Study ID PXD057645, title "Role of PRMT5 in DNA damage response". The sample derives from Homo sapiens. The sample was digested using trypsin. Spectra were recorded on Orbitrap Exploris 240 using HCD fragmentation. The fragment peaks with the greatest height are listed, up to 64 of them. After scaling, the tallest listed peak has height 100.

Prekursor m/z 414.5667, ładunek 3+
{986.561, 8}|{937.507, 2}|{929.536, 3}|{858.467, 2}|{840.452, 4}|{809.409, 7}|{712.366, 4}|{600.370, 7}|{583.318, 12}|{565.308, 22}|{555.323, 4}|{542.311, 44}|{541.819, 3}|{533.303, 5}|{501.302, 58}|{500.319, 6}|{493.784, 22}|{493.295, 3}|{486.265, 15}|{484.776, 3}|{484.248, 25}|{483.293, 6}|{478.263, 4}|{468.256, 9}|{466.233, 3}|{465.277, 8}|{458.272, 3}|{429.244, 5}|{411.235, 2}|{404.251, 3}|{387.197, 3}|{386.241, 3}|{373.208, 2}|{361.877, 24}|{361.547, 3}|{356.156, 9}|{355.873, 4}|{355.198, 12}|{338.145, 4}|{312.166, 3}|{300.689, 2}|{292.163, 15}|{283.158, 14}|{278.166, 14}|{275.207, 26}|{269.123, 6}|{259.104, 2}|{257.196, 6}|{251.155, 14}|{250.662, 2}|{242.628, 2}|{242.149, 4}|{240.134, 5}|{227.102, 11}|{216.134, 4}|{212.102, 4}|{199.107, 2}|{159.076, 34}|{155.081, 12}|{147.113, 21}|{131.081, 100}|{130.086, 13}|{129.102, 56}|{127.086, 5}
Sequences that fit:
  SAPGGGSKVPQ[Deamidated]KK: very strong
Mods: deamidation on Q11; Calculated monoisotopic mass: 1240.6776 Da; Mass error: +0.6 ppm; Explained intensity: 75%; Source protein: Nucleophosmin (NPM1, P06748); Position in protein: 143-155; Organism: Homo sapiens; Stretches of unproven order: S1-A2, G5-K8
What each peak is:
{986.561, 8} = y_10|{937.507, 2} = ?|{929.536, 3} = y_9|{858.467, 2} = ?|{840.452, 4} = ?|{809.409, 7} = ?|{712.366, 4} = ?|{600.370, 7} = y_5|{583.318, 12} = ?|{565.308, 22} = ?|{555.323, 4} = ?|{542.311, 44} = y_11^2|{541.819, 3} = ?|{533.303, 5} = y_11-18^2|{501.302, 58} = y_4|{500.319, 6} = ?|{493.784, 22} = y_10^2|{493.295, 3} = ?|{486.265, 15} = ?|{484.776, 3} = y_10-18^2|{484.248, 25} = b_11^2|{483.293, 6} = y_4-18|{478.263, 4} = ?|{468.256, 9} = ?|{466.233, 3} = ?|{465.277, 8} = y_9^2|{458.272, 3} = ?|{429.244, 5} = ?|{411.235, 2} = ?|{404.251, 3} = y_3|{387.197, 3} = ?|{386.241, 3} = y_3-18|{373.208, 2} = ?|{361.877, 24} = y_11^3|{361.547, 3} = ?|{356.156, 9} = int. PGGGS|{355.873, 4} = ?|{355.198, 12} = int. PQ[Deamidated]K|{338.145, 4} = ?|{312.166, 3} = ?|{300.689, 2} = y_5^2|{292.163, 15} = ?|{283.158, 14} = ?|{278.166, 14} = ?|{275.207, 26} = y_2|{269.123, 6} = int. PGGG|{259.104, 2} = int. GGGS|{257.196, 6} = y_2-18|{251.155, 14} = y_4^2|{250.662, 2} = ?|{242.628, 2} = ?|{242.149, 4} = ?|{240.134, 5} = ?|{227.102, 11} = int. PQ[Deamidated]|{216.134, 4} = int. SK|{212.102, 4} = int. PGG|{199.107, 2} = int. PQ[Deamidated]-28|{159.076, 34} = b_2|{155.081, 12} = int. PG|{147.113, 21} = y_1|{131.081, 100} = a_2|{130.086, 13} = y_1-17|{129.102, 56} = y_1-18|{127.086, 5} = int. PG-28